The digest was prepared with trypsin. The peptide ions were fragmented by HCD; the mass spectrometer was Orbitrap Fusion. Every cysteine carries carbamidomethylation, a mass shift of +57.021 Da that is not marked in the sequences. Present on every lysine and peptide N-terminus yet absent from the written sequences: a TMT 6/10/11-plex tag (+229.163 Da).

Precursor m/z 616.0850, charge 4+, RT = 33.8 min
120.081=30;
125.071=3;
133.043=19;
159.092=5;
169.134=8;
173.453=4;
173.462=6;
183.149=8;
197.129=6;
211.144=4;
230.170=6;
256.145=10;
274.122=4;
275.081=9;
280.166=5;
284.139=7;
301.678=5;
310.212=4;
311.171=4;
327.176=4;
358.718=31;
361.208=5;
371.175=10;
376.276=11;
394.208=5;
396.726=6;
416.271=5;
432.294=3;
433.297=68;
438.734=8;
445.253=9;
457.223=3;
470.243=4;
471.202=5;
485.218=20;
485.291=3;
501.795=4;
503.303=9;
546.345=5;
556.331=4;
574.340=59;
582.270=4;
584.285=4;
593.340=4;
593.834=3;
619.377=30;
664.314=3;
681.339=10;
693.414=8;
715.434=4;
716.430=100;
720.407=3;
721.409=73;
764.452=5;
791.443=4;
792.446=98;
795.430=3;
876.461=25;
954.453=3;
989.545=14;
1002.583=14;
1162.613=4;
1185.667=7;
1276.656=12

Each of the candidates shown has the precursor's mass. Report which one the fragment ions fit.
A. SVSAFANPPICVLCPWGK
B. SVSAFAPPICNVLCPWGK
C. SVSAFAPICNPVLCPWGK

SVSAFAPICNPVLCPWGK, listed as C. b and y ions matched in the spectrum: 13 for A, 13 for B and 18 for C.

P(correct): 0.99
Peak annotations: 120.08 (imm(F)) | 133.04 (imm(C(cam))) | 159.09 (imm(W)) | 169.13 (internal PV-CO) | 183.15 (internal PI-CO) | 197.13 (internal PV) | 211.14 (internal PI) | 230.17 (intact tag) | 256.15 (internal PW-CO) | 274.12 (internal IC) | 275.08 (internal CN) | 284.14 (internal PW) | 301.68 (y3-NH3++) | 310.21 (internal PVL) | 311.17 (internal NPV) | 358.72 (y4++) | 371.18 (internal PIC) | 376.28 (y1) | 416.27 (b2) | 433.30 (y2) | 438.73 (y5++) | 470.24 (internal PVLC) | 471.20 (internal CNPV) | 485.22 (internal PICN) | 485.29 (b3-H2O) | 503.30 (b3) | 546.35 (a4) | 556.33 (b4-H2O) | 574.34 (b4) | 582.27 (internal PICNP) | 593.34 (y8++) | 619.38 (y3) | 681.34 (internal PICNPV) | 693.41 (a5) | 716.43 (y4) | 721.41 (b5) | 764.45 (a6) | 792.45 (b6) | 876.46 (y5) | 989.55 (y6) | 1002.58 (b8) | 1162.61 (b9) | 1185.67 (y8) | 1276.66 (b10)